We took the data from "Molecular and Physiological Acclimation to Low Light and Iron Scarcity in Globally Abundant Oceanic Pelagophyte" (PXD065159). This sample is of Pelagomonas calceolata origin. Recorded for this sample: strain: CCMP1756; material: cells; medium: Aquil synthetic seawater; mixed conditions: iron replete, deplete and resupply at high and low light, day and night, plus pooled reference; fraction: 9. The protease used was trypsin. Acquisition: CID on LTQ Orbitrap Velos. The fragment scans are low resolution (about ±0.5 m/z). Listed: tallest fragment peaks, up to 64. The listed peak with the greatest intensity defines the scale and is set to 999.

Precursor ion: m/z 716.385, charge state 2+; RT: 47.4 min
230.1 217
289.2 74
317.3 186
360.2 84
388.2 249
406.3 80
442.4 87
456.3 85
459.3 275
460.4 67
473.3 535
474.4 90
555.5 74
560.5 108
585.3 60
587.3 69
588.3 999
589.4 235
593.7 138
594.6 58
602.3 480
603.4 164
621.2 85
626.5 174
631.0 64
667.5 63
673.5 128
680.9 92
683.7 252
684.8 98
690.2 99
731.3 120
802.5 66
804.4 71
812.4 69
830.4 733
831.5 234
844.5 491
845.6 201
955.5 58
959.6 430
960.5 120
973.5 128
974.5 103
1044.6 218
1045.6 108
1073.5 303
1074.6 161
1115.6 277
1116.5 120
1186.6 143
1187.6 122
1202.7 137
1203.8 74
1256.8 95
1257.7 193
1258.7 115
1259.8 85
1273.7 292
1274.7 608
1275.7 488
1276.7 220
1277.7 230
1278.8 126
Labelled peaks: 473.3 (y4); 602.3 (y5 +E); 731.3 (y6 +E); 844.5 (y7 +L); 973.5 (y8 +E); 1044.6 (y9 +A); 1115.6 (y10 +A); 317.3 (b1 +[TMT6plex]-S); 388.2 (b2 +A); 459.3 (b3 +A); 588.3 (b4 +E); 830.4 (b6 +LE); 959.6 (b7 +E); 1073.5 (b8 +N); 1186.6 (b9 +L); 1257.7 (b10 +A); 456.3 (y4-NH3); 585.3 (y5-NH3); 955.5 (y8-H2O); 812.4 (b6-H2O); 289.2 (a1); 360.2 (a2); 802.5 (a6); 460.4 (b3 isotope); 474.4 (y4 isotope); 589.4 (b4 isotope); 603.4 (y5 isotope); 831.5 (b6 isotope); 845.6 (y7 isotope); 960.5 (b7 isotope); 1045.6 (y9 isotope); 1074.6 (b8 isotope); 1116.5 (y10 isotope); 1187.6 (b9 isotope); 1258.7 (b10 isotope)
Best match: [TMT6plex]-SAAELEENLAR
Estimated probability: 99%
Mods: a TMT 6/10/11-plex tag on the N-terminus
Calculated mass: 1430.7568 Da
Bonds covered: 10 of 10
From protein: Pyruvate carboxylase (PCAL00307_LOCUS16848, A0A7S4A250)
Residues: 202-212
Residues the ladder does not order: none